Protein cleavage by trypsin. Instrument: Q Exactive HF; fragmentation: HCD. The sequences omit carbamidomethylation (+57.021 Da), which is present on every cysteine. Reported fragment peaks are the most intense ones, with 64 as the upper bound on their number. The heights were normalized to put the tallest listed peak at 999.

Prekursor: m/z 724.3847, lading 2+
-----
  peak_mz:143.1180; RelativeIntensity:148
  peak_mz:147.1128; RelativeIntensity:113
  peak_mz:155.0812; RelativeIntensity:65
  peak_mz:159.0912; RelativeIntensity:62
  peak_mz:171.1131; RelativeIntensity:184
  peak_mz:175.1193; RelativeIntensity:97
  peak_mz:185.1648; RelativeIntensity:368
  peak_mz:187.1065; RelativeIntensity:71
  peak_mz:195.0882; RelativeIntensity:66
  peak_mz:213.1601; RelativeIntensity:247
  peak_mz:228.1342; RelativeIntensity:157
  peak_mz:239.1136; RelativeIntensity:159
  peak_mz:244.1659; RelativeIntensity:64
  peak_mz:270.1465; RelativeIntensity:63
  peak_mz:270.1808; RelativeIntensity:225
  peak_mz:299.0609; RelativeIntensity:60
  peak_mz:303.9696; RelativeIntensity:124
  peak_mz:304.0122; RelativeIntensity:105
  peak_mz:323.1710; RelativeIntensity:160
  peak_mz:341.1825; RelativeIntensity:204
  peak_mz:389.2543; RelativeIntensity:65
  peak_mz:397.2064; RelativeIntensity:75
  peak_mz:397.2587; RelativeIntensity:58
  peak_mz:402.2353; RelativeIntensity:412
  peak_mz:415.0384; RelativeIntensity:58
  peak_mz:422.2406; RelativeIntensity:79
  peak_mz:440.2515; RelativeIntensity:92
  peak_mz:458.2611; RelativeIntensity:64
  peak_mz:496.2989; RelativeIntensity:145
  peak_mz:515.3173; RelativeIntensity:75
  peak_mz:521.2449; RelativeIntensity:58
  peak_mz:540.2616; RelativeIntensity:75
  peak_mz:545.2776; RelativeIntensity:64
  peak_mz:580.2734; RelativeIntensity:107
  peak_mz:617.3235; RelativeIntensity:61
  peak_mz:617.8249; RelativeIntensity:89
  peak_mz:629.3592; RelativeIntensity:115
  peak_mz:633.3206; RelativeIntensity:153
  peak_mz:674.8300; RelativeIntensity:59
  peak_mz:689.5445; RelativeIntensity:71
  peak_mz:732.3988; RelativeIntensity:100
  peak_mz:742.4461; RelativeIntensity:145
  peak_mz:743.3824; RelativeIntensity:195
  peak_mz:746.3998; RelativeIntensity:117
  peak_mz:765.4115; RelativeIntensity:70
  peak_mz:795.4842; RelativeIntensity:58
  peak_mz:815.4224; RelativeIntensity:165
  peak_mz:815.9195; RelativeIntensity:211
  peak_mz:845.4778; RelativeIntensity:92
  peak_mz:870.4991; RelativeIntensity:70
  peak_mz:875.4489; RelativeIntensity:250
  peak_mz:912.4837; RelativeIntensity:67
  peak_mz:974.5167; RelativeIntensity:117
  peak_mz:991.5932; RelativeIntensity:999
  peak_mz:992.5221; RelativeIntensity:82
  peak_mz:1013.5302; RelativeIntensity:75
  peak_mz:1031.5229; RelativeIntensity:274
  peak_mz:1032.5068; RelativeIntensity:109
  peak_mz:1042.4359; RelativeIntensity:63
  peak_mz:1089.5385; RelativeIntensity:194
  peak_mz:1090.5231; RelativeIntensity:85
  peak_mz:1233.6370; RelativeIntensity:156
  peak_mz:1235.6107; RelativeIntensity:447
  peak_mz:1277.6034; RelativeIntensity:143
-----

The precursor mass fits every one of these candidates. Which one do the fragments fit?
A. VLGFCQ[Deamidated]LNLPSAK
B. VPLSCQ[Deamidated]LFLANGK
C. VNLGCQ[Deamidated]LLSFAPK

Best fit: A
b and y ions matched in the spectrum: 9 for A, 1 for B and 3 for C.

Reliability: firm, 98%
Fragment ions: y1 147.1128, a2 185.1648, b2 213.1601, b3 270.1808, y4 402.2353, y5 515.3173, y6 629.3592, y7 742.4461, y9 1031.5229, y11 1235.6107